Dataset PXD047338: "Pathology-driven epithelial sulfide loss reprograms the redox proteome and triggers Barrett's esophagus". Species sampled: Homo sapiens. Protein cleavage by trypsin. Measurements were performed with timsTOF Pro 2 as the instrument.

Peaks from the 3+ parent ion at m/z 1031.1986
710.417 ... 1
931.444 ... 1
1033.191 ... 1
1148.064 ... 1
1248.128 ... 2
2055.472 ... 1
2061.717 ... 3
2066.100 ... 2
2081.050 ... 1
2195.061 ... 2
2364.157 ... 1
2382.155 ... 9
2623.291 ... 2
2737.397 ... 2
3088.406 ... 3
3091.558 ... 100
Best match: unidentified
Neutral mass: 3090.574 Da